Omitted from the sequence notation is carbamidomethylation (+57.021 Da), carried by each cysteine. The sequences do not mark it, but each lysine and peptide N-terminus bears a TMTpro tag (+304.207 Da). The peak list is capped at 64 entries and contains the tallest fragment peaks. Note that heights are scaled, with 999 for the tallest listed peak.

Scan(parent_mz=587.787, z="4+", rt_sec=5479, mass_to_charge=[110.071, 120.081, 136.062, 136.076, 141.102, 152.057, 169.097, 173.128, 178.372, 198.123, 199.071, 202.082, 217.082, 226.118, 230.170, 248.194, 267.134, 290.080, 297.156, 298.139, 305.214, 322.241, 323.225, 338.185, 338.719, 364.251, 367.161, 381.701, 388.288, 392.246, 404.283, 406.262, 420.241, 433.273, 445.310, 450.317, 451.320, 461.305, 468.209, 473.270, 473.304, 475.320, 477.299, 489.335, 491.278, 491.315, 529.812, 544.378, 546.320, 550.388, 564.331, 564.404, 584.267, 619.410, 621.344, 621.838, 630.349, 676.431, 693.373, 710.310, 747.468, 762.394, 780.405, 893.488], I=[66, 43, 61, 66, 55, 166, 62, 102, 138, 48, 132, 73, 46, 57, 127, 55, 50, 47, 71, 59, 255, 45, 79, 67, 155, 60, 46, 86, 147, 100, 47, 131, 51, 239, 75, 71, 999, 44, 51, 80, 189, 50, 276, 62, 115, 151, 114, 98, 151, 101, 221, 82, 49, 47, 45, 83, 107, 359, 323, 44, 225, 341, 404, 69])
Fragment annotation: int SE-H2O 199.071 | int SN 202.082 | int SE 217.082 | whole tag 305.214 | y4-H3PO4++ 338.719 | b1 406.262 | y1 451.320 | b2 477.299 | b3-H2O 546.320 | y2 550.388 | b3 564.331 | y3-H3PO4 619.410 | y4-H3PO4 676.431 | b4 693.373 | y5-H3PO4 747.468 | b5-H2O 762.394 | b5 780.405 | b6 893.488
Candidate: TASESISNLS[+79.9663]EAGS[+79.9663]VK [tentative, 55%]; alternatively TASESIS[+79.9663]NLSEAGS[+79.9663]VK [tentative, 40%]
Protein match: CAP-Gly domain-containing linker protein 1 (Clip1, Q922J3)
Position in protein: 190-205

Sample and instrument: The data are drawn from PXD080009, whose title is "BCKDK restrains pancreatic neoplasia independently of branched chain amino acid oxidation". The biological source of the sample is Mus musculus. Recorded for this sample: material: pancreas tissue; extract: phosphopeptide enrichment (Fe-NTA). For digestion, trypsin was used. Instrument: Orbitrap Fusion Lumos; fragmentation: HCD.